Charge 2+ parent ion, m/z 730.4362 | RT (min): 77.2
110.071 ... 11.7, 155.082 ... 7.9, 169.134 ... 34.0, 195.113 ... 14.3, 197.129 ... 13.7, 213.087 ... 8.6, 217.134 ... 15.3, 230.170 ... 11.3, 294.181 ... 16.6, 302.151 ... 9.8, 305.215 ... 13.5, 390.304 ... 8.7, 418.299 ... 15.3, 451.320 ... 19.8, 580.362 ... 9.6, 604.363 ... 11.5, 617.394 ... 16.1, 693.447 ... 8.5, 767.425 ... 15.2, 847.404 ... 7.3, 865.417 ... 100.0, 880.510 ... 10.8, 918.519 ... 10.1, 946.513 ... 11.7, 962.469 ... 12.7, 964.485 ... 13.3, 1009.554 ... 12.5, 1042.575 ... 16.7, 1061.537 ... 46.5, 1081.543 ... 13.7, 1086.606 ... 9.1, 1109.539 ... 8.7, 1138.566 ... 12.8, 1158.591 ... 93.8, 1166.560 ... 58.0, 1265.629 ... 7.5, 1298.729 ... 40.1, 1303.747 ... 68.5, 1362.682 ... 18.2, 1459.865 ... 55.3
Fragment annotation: {"y1": 451.320, "y2": 580.362, "y3": 693.447, "y6": 1042.575, "b1": 418.299, "b3": 604.363, "b4": 767.425, "b5": 880.510, "b6": 1009.554, "a1": 390.304, "precursor": 1459.865, "intact tag": 305.215}
Candidate: (tmtpro)-IGEYLEK(tmtpro) 0.90
Modified residues: a TMTpro tag on the N-terminus and a TMTpro tag on K7
Theoretical neutral mass: 1458.8579 Da
Protein: Cullin-associated NEDD8-dissociated protein 1 (Cand1, P97536)
Position in protein: 249-255
Species: Rattus norvegicus
Observed mass: 1458.858 Da
Order not shown by the fragments: G2-E3

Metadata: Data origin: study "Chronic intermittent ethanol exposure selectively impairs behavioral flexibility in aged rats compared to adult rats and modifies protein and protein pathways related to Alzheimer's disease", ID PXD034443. Organism(s): Rattus norvegicus. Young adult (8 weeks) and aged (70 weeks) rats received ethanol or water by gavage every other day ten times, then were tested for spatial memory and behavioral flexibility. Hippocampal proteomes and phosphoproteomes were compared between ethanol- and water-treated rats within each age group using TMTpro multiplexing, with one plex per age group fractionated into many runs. Sample conditions: material: hippocampus; time: young adult (8 weeks old at start); tmt mix: ethanol gavage and water gavage rats; fraction: 5. The protease here was trypsin. Instrument for these spectra: Q Exactive HF.